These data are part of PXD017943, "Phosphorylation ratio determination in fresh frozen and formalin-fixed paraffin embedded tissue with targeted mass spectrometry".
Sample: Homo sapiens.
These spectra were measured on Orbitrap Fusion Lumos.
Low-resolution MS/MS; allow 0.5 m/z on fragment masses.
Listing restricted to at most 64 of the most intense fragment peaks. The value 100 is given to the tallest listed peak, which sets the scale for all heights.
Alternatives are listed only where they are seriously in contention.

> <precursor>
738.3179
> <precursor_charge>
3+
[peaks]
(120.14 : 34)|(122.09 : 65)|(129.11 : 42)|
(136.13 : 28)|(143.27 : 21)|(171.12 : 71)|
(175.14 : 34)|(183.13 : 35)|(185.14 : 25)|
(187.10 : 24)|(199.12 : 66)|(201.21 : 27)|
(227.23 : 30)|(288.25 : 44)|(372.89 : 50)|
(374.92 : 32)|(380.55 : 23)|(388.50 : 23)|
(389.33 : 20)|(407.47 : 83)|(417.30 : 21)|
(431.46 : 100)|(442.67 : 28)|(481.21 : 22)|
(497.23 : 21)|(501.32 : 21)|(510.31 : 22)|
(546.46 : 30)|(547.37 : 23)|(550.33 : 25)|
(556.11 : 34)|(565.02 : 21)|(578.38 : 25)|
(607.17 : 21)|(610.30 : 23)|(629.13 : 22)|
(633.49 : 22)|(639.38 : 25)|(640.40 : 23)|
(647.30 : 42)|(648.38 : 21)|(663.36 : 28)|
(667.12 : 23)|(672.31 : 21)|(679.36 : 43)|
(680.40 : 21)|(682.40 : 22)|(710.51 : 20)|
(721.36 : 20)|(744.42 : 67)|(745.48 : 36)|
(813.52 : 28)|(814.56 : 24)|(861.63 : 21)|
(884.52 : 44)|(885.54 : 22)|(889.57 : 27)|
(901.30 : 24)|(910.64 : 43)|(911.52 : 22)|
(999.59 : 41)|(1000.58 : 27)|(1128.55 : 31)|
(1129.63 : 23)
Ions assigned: 171.12 a2 | 175.14 y1 | 199.12 b2 | 288.25 y2 | 372.89 y6^2+ | 407.47 y7-98^2+ | 417.30 y3 | 497.23 b5 | 546.46 y4 | 565.02 y10-98^2+ | 610.30 b6 | 647.30 y5 | 648.38 y5 isotope | 679.36 b7-98 | 680.40 b7-98 isotope | 744.42 y6 | 745.48 y6 isotope | 813.52 y7-98 | 884.52 y8-98 | 885.54 y8-98 isotope | 910.64 y16-98^2+
Rank 1: TPPSNLS(ph)PIEDAS(ph)PTEELR, probability 95%
Modified residues: phosphorylation on S7 and phosphorylation on S13
Formula: C87H143N23O40P2
Theoretical neutral mass: 2211.9338 Da
Precursor error: -0.9 ppm
Share of listed intensity explained: 41%
Observed mass: 2211.932 Da
Residues whose order the peaks leave open: T1-P2, P3-N5, S7-S13